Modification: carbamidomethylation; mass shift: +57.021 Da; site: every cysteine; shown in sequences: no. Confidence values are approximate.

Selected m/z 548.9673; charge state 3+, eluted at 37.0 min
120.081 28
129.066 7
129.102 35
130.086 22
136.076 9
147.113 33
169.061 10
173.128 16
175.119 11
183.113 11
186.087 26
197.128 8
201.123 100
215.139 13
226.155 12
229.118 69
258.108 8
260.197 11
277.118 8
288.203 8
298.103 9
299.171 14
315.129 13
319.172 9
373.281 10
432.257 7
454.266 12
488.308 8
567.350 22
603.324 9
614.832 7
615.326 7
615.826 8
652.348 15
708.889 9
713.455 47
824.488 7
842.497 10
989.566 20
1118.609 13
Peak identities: 147.113 [y1+], 260.197 [y2+], 373.281 [y3+], 488.308 [y4+], 713.455 [y6+], 842.497 [y7+], 989.566 [y8+], 1118.609 [y9+], 652.348 [y11++], 708.889 [y12++], 229.118 [b2+], 129.102 [y1-H2O+], 130.086 [y1-NH3+], 824.488 [y7-H2O+], 614.832 [y10-H2O++], 615.326 [y10-NH3++], 201.123 [a2+], 186.087 [internal-GQ], 226.155 [internal-PK], 258.108 [internal-QE], 277.118 [internal-EF], 299.171 [internal-LGQ], 315.129 [internal-GQE], 454.266 [internal-PKDL], 567.350 [internal-PKDLL], 120.081 [Imm-F], 615.826 [y10-NH3++ isotope]
Candidates:
- VELGQEFEPKDLLK - firm, 99%
PTMs: none
Molecular formula: C75H121N17O24
Explained intensity: 82%
Bonds covered: 10 of 13
Protein's organism: Aliivibrio salmonicida
Observed mass: 1643.880 Da
Stretches of unproven order: V1-E2, G4-Q5, P9-K10

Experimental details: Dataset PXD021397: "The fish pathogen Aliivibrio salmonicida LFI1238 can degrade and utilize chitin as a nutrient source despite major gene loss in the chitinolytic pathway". The sample originates from Aliivibrio salmonicida LFI1238. Conditions of this sample: strain: LFI1238; medium: minimal medium with 1% beta-chitin as sole carbon source; time: mid-exponential phase. The protein sample was treated with trypsin for digestion. Spectra from Q Exactive, fragmentation method HCD.